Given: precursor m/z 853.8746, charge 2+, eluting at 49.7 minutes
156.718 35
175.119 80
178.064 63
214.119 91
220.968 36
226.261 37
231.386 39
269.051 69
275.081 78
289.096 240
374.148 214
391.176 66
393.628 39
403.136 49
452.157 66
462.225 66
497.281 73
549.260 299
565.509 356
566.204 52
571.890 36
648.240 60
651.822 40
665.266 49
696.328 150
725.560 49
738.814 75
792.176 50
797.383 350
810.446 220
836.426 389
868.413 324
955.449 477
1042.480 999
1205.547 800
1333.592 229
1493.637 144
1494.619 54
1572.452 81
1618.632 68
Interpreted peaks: [(1042.480, "y10"), (1205.547, "y11"), (955.449, "y9"), (797.383, "y7"), (868.413, "y8"), (549.260, "y5"), (289.096, "internal C[+57.0215]Q"), (1333.592, "y12"), (374.148, "b3"), (696.328, "y6"), (1493.637, "y13"), (214.119, "b2"), (175.119, "y1"), (275.081, "internal NC[+57.0215]"), (738.814, "y13-NH3^2"), (452.157, "internal C[+57.0215]QY"), (462.225, "y4"), (648.240, "b5-NH3"), (566.204, "internal NC[+57.0215]QY"), (665.266, "b5"), (403.136, "internal NC[+57.0215]Q")]
Assignment: VNC[+57.0215]QYSSATFSTGER
Certainty: secure
Theoretical neutral mass: 1705.7366 Da | Error: -1.1 ppm | Bonds covered: 11 of 14 | Source protein: Exosome complex component RRP41 (EXOSC4, Q9NPD3) | Protein's organism: Homo sapiens | Neutral mass: 1705.735 Da | Order taken from the database: V1-N2, T12-E14

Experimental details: The sample was obtained from Homo sapiens. The study asks how much of the proteome change seen in cell-cycle-arrested human NB4 myeloid leukemia cells reflects arrest-specific stress rather than normal cell cycle regulation. Cells were arrested in G0/G1 by serum starvation, in S phase by hydroxyurea or in G2 by the CDK1 inhibitor RO-3306, in triplicate. Label-free proteomes were compared with each other and with an earlier elutriation dataset. Experimental condition: strain: NB4; material: cells; medium: RPMI-1640; method: label-free nanoLC-MS/MS, Q Exactive, Top10 HCD. The spectra were recorded with HCD fragmentation.